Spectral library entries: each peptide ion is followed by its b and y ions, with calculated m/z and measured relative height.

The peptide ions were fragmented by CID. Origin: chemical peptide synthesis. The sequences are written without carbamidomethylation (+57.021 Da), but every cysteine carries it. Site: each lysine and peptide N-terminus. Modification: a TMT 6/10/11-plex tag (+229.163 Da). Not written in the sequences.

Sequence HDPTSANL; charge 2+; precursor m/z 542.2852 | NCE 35
[246.14, 40] [y2]
[317.18, 20] [y3]
[340.68, 20] [b4 2+]
[367.23, 20] [b1]
[384.20, 30] [b5 2+]
[404.21, 20] [y4]
[419.72, 50] [b6 2+]
[476.74, 999] [b7 2+]
[482.26, 90] [b2]
[505.26, 20] [y5]
[602.31, 50] [y6]
[680.36, 50] [b4]
[717.34, 10] [y7]
[767.39, 30] [b5]
[838.43, 120] [b6]

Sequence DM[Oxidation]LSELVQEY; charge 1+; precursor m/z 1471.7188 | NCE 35
[492.23, 65] [b2]
[538.25, 13] [y4]
[605.32, 117] [b3]
[692.35, 91] [b4]
[821.39, 532] [b5]
[934.48, 726] [b6]
[1033.54, 843] [b7]
[1127.53, 65] [y9]
[1161.60, 584] [b8]
[1290.64, 999] [b9]

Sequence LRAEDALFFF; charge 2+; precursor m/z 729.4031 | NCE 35
[313.15, 100] [y2]
[407.73, 250] [b5 2+]
[443.25, 90] [b6 2+]
[460.22, 10] [y3]
[499.80, 300] [b7 2+]
[573.31, 999] [y4]
[646.86, 849] [b9 2+]
[699.44, 20] [b4]
[814.46, 140] [b5]
[885.50, 70] [b6]
[998.58, 280] [b7]
[1145.65, 380] [b8]
[1292.72, 20] [b9]

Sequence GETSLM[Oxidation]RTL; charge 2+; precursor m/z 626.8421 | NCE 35
[233.15, 84] [y2]
[287.19, 197] [b1]
[389.25, 169] [y3]
[416.23, 830] [b2]
[510.77, 999] [b7 2+]
[517.28, 197] [b3]
[536.29, 98] [y4]
[561.29, 535] [b8 2+]
[604.31, 859] [b4]
[649.37, 56] [y5]
[717.40, 647] [b5]
[736.40, 113] [y6]
[837.45, 492] [y7]
[864.43, 366] [b6]
[966.49, 56] [y8]

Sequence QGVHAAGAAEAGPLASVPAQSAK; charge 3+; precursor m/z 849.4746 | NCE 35
[376.28, 50] [y1]
[415.75, 30] [y6 2+]
[425.74, 20] [b7 2+]
[447.31, 20] [y2]
[461.26, 50] [b8 2+]
[496.78, 20] [b9 2+]
[514.32, 10] [b3]
[534.34, 50] [y3]
[561.30, 80] [b10 2+]
[596.82, 140] [b11 2+]
[625.33, 140] [b12 2+]
[649.39, 70] [y11 2+]
[651.38, 20] [b4]
[662.40, 10] [y4]
[673.85, 80] [b13 2+]
[677.90, 40] [y12 2+]
[722.41, 20] [b5]
[730.40, 330] [b14 2+]
[733.44, 20] [y5]
[765.91, 569] [b15 2+]
[777.94, 20] [y14 2+]
[793.45, 80] [b6]
[809.43, 180] [b16 2+]
[813.46, 30] [y15 2+]
[830.49, 999] [y6]
[858.97, 20] [b17 2+]
[921.51, 20] [b8]
[929.56, 80] [y7]
[943.01, 20] [b19 2+]
[992.55, 30] [b9]
[1007.04, 40] [b20 2+]
[1016.59, 180] [y8]
[1017.05, 100] [y20 2+]
[1050.56, 40] [b21 2+]
[1086.07, 60] [b22 2+]
[1087.63, 60] [y9]
[1095.10, 10] [y22 2+]
[1121.59, 50] [b10]
[1192.63, 70] [b11]
[1249.65, 100] [b12]
[1297.77, 50] [y11]
[1354.79, 30] [y12]
[1716.92, 20] [b17]